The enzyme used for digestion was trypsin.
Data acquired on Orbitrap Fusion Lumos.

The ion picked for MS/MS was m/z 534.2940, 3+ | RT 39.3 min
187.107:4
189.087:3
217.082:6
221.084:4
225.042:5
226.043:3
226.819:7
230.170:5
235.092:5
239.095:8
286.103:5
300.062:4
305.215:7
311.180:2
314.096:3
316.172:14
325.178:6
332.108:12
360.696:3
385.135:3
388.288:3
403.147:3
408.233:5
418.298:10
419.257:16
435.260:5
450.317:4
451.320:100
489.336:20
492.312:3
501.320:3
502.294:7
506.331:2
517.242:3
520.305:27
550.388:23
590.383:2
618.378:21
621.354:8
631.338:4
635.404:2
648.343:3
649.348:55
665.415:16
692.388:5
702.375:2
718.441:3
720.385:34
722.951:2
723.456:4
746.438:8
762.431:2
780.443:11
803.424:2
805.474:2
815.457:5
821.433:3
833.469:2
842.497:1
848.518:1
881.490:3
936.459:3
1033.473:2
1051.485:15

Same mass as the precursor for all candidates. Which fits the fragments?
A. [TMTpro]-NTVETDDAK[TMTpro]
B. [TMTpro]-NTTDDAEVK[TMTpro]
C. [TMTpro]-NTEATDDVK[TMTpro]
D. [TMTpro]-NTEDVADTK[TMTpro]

Candidate C, [TMTpro]-NTEATDDVK[TMTpro]. Matched fragment ions of the b and y series: 3 for A, 6 for B, 12 for C and 4 for D.

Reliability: firm, 99%
Ion assignments: [(451.320, "y1"), (550.388, "y2"), (665.415, "y3"), (780.443, "y4"), (881.490, "y5"), (419.257, "b1"), (520.305, "b2"), (649.348, "b3"), (720.385, "b4"), (821.433, "b5"), (936.459, "b6"), (1051.485, "b7"), (762.431, "y4-H2O"), (502.294, "b2-H2O"), (631.338, "b3-H2O"), (702.375, "b4-H2O"), (803.424, "b5-H2O"), (1033.473, "b7-H2O"), (492.312, "a2"), (621.354, "a3"), (692.388, "a4"), (189.087, "internal TD-CO"), (217.082, "internal TD"), (314.096, "internal TDD-H2O"), (332.108, "internal TDD"), (403.147, "internal ATDD"), (305.215, "intact tag")]